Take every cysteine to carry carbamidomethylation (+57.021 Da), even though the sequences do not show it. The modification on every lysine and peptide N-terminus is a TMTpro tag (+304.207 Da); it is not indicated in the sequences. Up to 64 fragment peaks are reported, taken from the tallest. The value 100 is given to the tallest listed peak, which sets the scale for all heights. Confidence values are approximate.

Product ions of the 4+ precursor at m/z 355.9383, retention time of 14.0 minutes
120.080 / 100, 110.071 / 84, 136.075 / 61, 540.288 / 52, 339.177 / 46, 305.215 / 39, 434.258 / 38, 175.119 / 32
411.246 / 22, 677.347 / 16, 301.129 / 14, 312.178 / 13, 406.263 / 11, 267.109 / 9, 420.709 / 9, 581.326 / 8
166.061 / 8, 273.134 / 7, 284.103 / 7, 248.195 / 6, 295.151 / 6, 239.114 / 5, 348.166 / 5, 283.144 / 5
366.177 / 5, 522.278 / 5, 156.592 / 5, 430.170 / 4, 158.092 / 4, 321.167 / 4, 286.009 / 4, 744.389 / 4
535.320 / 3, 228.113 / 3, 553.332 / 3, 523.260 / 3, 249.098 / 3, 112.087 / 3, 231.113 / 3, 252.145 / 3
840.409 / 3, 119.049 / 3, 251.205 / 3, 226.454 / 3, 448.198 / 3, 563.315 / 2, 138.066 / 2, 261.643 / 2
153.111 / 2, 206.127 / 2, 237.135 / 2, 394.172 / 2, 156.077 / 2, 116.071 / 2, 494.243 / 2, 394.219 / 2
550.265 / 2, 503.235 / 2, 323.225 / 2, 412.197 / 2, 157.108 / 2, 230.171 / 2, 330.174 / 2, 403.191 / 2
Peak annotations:
imm. F 120.080
imm. H 110.071
imm. Y 136.075
y4 540.288
y5(2+) 339.177
intact tag 305.215
b1 434.258
y1 175.119
y3 411.246
y5 677.347
int YH 301.129
y2 312.178
a1 406.263
int HE 267.109
y6(2+) 420.709
b2 581.326
int YH-CO 273.134
y2-NH3 295.151
int HE-CO 239.114
int HEV-H2O 348.166
int HEV 366.177
y4-H2O 522.278
y2(2+) 156.592
int YHE 430.170
y1-NH3 158.092
b3 744.389
a2 553.332
y4-NH3 523.260
int HE-H2O 249.098
imm. R-NH3 112.087
y6 840.409
y5(3+) 226.454
int FYH 448.198
b2-H2O 563.315
y4-H2O(2+) 261.643
y3(2+) 206.127
int VH 237.135
y7(2+) 494.243
y3-NH3 394.219
int HEVH 503.235
y6-NH3(2+) 412.197
y1-H2O 157.108
y5-H2O(2+) 330.174
Peptide candidates: {"EFYHEVHR": "confident"}
PTMs: only the fixed ones
Calculated mass: 1419.7220 Da
Mass error: +1.5 ppm
Explained intensity: 91%
From protein: Pre-mRNA-processing-splicing factor 8 (PRPF8, Q6P2Q9)
Protein's organism: Homo sapiens
Stretches of unproven order: none

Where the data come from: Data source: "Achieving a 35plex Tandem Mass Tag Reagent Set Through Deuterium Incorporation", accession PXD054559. The sample derives from Homo sapiens. Recorded for this sample: material: cells. The protease here was trypsin. Fragment ions were generated by HCD.